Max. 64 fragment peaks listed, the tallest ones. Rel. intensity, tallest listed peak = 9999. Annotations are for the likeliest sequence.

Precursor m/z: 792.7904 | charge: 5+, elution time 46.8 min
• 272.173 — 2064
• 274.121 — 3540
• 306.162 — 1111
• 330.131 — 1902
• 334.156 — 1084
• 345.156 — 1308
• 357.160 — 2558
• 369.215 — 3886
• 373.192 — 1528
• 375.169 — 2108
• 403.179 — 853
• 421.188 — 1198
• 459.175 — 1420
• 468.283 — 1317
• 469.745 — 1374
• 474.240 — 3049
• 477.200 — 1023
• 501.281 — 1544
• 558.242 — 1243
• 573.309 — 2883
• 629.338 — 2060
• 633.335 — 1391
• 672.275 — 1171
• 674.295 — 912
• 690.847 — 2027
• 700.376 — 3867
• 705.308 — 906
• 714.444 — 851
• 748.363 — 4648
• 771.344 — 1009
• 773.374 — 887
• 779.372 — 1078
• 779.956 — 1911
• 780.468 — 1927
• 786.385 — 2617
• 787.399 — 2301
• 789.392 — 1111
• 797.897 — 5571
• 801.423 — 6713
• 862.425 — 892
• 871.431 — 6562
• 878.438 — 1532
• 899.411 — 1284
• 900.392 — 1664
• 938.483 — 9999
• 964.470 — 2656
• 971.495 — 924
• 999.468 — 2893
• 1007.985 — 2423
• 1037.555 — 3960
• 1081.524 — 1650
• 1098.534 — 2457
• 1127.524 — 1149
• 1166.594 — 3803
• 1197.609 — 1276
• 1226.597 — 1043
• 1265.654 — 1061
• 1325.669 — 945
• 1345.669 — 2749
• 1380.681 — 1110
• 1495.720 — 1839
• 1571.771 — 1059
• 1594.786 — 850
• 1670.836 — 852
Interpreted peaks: 272.173 -> y_2 +PR; 501.281 -> y_4 +TQ; 629.338 -> y_5 +Q; 700.376 -> y_6 +A; 801.423 -> y_7 +T; 938.483 -> y_8 +H; 469.745 -> y_8^2; 1037.555 -> y_9 +V; 1166.594 -> y_10 +E; 1265.654 -> y_11 +V; 633.335 -> y_11^2; 1380.681 -> y_12 +D; 690.847 -> y_12^2; 1495.720 -> y_13 +D; 748.363 -> y_13^2; 1594.786 -> y_14 +V; 797.897 -> y_14^2; 871.431 -> y_15^2 +F; 964.470 -> y_16^2 +W; 1007.985 -> y_17^2 +S; 1081.524 -> y_18^2 +F; 375.169 -> b_3 +VTC(+71.04); 474.240 -> b_4 +V; 573.309 -> b_5 +V; 787.399 -> b_7 +VD; 1345.669 -> b_12; 1571.771 -> b_14 +PE; 786.385 -> b_14^2; 1670.836 -> b_15 +V; 862.425 -> y_15-H2O^2; 999.468 -> y_17-NH3^2; 357.160 -> b_3-H2O; 789.392 -> precursor-NH3^5; 274.121 -> int. C(+71.04)V; 306.162 -> int. WF-CO; 330.131 -> int. VDD; 334.156 -> int. WF; 373.192 -> int. C(+71.04)VV; 403.179 -> int. FSW-H2O; 421.188 -> int. FSW; 459.175 -> int. DDVE; 477.200 -> int. FVDD
Peptide call: VTC(+71.04)VVVDISKDDPEVQFSWFVDDVEVHTAQTQPR
Estimated confidence: 99%
Also possible: none in contention
Modifications: propionamide on C3
Chemical formula: C175H267N45O58S
Calculated monoisotopic mass: 3958.9047 Da
Error: +2.7 ppm
Intensity explained: 78%
Bond coverage: 23 of 33
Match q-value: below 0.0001
Observed mass: 3958.916 Da
Order not shown by the fragments: V1-C3, V6-D7, I8-D12, P13-E14, T31-Q32, P33-R34

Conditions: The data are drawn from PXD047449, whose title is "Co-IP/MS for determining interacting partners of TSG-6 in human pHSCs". Species sampled: Homo sapiens. Sample details: material: primary hepatic stellate cells; treatment: vehicle (PBS); time: 1 h; extract: anti-His tag co-immunoprecipitation. Digested with trypsin. Spectra were recorded on Orbitrap Fusion using HCD fragmentation.